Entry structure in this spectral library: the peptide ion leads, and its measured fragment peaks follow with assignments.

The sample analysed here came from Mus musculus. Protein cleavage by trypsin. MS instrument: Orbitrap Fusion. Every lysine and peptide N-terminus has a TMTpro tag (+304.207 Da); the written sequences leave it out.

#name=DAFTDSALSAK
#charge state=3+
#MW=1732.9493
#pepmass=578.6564
mass/charge	intensity	Annotation
120.081	830	immonium F
136.076	999
179.082	822
207.077	611
230.171	79
232.178	49
233.181	87
278.115	86
283.145	347
286.104	100
305.216	117	intact tag
311.140	98
312.144	117
354.146	110
355.149	113
361.197	92
370.202	72
388.289	87
418.710	58
420.243	86	b1
451.321	649	y1
453.221	104
491.280	248	b2
522.359	419	y2
609.391	277	y3
619.376	92
620.378	144
636.402	165
637.405	305
638.348	370	b3
722.474	64	y4
739.396	66	b4
783.442	63
784.445	92
800.468	77
801.471	135
854.423	165	b5
923.444	146	b6-18
941.454	110	b6
1012.492	72	b7
END
Confidence in the match: 0.99

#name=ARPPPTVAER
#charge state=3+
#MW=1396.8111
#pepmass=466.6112
mass/charge	intensity	Annotation
112.087	116	immonium R-17
115.087	112
116.071	97
158.093	127	y1-17
175.119	681	y1
181.544	272
211.120	70
266.680	125	b2^2
269.126	70
306.695	99	b3-17^2
358.173	89	y3-17
373.218	72
375.201	92	y3
375.226	71
376.253	95	b1
385.215	164	y7^2
399.082	67
433.742	77	y8^2
462.784	170	b6^2
474.269	148	y4
498.322	131
503.279	82	y9-17^2
512.319	243	b7^2
515.328	504	b2-17
575.315	115	y5
610.834	73
611.332	83
618.846	92
619.345	110
619.847	297
621.354	185
622.355	452
672.370	442	y6
752.396	147	y7-17
769.423	354	y7
849.449	124	y8-17
866.475	999	y8
915.718	68
1144.180	76
1226.253	75
END
Confidence in the match: 0.99